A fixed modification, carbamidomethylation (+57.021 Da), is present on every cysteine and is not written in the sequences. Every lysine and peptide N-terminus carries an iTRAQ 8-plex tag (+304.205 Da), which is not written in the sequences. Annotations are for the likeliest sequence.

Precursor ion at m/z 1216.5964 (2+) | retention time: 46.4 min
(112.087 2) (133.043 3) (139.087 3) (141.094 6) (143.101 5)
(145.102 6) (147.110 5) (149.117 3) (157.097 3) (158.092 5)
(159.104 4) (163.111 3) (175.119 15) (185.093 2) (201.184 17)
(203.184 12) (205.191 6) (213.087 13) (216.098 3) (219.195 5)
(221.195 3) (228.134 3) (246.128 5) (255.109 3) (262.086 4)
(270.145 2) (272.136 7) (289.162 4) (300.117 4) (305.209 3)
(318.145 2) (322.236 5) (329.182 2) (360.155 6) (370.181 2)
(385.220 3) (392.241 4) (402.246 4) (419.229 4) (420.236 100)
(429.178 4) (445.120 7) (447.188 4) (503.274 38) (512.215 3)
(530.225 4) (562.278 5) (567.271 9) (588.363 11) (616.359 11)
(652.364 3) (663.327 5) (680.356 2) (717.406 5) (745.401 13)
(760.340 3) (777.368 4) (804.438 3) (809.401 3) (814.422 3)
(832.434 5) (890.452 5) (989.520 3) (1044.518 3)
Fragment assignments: y1 175.119; y2 289.162; y3 402.246; y4 562.278; y5 663.327; y6 777.368; y7 890.452; y8 989.520; b1 420.236; b2 567.271; b3 680.356; b4 809.401; y1-NH3 158.092; y2-NH3 272.136; y3-NH3 385.220; y6-NH3 760.340; b2-CH4SO 503.274; b3-CH4SO 616.359; b4-CH4SO 745.401; b5-CH4SO 832.434; b7-CH4SO 1044.518; a1 392.241; a3 652.364; SP-CO internal 157.097; SP internal 185.093; PD internal 213.087; NT internal 216.098; LN internal 228.134; TC internal 262.086; SPD internal 300.117; LNT internal 329.182; PDF internal 360.155; SPDF internal 447.188; immonium R-NH3 112.087; immonium C(cam) 133.043; whole tag 305.209
Plausible peptides:
* DM(+15.99)LESPDFSTVLNTCLNR - 90%
PTMs: oxidation on M2; Calculated mass: 2431.1666 Da; Share of listed intensity explained: 68%; Backbone bonds with an ion: 12 of 17; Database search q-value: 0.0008; Protein: Peroxisomal biogenesis factor 3 (Pex3, Q9JJK4)

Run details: The biological source of the sample is Rattus rattus. Recorded for this sample: material: INS-1E insulinoma cells; strain: INS-1E. The digest was prepared with trypsin. Instrument and fragmentation method: LTQ Orbitrap Velos, HCD.